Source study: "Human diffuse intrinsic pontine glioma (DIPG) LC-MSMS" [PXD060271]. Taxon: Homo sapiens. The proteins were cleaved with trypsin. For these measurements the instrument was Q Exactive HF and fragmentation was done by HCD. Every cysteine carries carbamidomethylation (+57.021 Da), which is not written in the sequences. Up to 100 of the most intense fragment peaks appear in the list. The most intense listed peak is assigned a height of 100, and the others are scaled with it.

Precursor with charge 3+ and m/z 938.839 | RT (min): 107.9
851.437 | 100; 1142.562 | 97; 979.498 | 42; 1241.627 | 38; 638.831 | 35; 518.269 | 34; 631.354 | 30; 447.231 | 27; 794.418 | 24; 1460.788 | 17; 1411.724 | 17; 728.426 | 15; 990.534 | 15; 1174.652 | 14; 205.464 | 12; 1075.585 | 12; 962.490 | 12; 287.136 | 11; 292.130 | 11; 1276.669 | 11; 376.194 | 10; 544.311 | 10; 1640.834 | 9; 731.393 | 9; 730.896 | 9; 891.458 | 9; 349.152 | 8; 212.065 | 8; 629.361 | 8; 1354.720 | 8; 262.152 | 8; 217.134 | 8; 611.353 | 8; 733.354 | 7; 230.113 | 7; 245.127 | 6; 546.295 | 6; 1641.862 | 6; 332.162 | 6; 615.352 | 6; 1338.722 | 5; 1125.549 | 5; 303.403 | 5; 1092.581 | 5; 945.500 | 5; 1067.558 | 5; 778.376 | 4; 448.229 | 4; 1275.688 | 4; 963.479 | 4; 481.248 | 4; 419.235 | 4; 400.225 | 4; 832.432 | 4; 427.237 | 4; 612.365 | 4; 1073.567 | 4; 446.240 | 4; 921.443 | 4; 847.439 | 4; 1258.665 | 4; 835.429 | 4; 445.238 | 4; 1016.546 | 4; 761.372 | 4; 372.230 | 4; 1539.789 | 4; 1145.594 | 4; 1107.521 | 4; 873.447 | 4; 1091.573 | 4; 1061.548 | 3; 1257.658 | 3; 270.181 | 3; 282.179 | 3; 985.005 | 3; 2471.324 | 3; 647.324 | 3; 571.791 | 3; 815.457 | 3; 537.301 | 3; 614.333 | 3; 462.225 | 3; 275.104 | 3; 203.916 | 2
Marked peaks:
262.152 → y(2) +SR
376.194 → y(3) +N
447.231 → y(4) +A
518.269 → y(5) +A
631.354 → y(6) +L
794.418 → y(7) +Y
851.437 → y(8) +G
979.498 → y(9) +Q
1142.562 → y(10) +Y
571.791 → y(10)²⁺
1241.627 → y(11) +V
1354.720 → y(12) +L
1411.724 → y(13) +G
1539.789 → y(14) +Q
1640.834 → y(15) +T
282.179 → b(3) +ALP
629.361 → b(6) +FSL
728.426 → b(7) +V
815.457 → b(8) +S
962.490 → b(9) +M(+15.99)
1075.585 → b(10) +L
1174.652 → b(11) +V
1275.688 → b(12) +T
1460.788 → b(14) +QG
245.127 → y(2)-NH3
614.333 → y(6)-NH3
481.248 → y(9)-H2O²⁺
1125.549 → y(10)-NH3
1258.665 → y(23)-NH3²⁺
611.353 → b(6)-H2O
230.113 → TQ internal
270.181 → GLV internal
287.136 → TQG internal
292.130 → YQ internal
332.162 → PFS internal
349.152 → YQG internal
544.311 → PFSLV internal
Best hit: ALPFSLVSM(+15.99)LVTQGLVYQGYLAANSR (prob. 99%)
Molecular formula: C128H204N32O37S
Share of listed intensity explained: 69%
Cleavages seen: 20 of 25
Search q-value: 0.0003
From protein: OCIA domain-containing protein 2 (OCIAD2, Q56VL3)
Species: Homo sapiens
Observed mass: 2813.495 Da